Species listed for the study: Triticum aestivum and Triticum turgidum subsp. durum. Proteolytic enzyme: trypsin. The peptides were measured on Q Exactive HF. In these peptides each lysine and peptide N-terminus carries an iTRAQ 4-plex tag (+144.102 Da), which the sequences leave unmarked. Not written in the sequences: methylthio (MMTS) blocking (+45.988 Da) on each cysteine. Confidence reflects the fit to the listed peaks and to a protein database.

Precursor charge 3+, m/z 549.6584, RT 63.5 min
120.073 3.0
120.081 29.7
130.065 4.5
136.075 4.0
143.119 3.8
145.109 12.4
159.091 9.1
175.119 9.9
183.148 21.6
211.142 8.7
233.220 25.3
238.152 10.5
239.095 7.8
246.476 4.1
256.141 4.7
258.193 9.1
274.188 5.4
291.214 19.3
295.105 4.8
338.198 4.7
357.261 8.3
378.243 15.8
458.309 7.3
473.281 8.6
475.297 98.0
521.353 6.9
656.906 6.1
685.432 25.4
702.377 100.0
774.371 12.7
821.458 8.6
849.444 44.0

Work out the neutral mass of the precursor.
1645.953 Da, calculated as (m/z − 1.00728) × 3.

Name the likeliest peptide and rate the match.
  IVTEDFLPLPSK: very high

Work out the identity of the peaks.
  291.21 y1
  378.24 y2
  475.30 y3
  238.15 y3^2
  685.43 y5
  258.19 b1
  357.26 b2
  458.31 b3
  702.38 b5
  849.44 b6
  274.19 y1-NH3
  183.15 int LP-CO
  211.14 int LP
  120.08 immonium F
  145.11 cleaved tag

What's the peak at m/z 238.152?
You are looking at y3^2 at m/z 238.152, which corresponds to the last 3 residues (PSK), charge 2+.

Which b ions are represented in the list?
b1, b2, b3, b5 and b6.